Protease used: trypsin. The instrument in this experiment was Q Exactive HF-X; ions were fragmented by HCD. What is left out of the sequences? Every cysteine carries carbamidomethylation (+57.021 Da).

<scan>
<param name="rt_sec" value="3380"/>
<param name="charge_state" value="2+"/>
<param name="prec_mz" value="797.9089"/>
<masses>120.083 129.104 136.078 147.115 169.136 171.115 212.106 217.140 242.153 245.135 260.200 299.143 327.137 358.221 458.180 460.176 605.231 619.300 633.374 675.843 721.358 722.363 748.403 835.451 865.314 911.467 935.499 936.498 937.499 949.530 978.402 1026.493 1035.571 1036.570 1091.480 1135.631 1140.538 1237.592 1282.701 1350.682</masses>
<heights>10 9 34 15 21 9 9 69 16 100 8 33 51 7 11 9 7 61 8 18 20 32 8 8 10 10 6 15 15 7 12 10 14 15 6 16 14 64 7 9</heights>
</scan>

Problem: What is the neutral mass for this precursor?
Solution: From (m/z − 1.00728) × 2 we get 1593.803 Da.

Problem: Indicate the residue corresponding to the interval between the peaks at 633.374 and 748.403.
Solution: Spacing 115.029 -> aspartate (D), residue mass 115.027.

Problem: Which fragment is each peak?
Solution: y1 = 147.12; y2 = 260.20; y5 = 633.37; y6 = 748.40; y7 = 911.47; y8 = 1026.49; y9 = 1140.54; y10 = 1237.59; y10^2 = 619.30; y11 = 1350.68; y11^2 = 675.84; b2 = 245.14; b3 = 358.22; y1-H2O = 129.10; a2 = 217.14; int PN = 212.11; int PNDYD = 605.23; imm Y = 136.08

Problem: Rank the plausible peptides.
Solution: {"IMLPNDYDMEIIK": "99%"}

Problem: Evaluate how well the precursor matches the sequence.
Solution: Calculated m/z: 797.8964; error: +15.7 ppm.

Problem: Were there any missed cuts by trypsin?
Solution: There are none.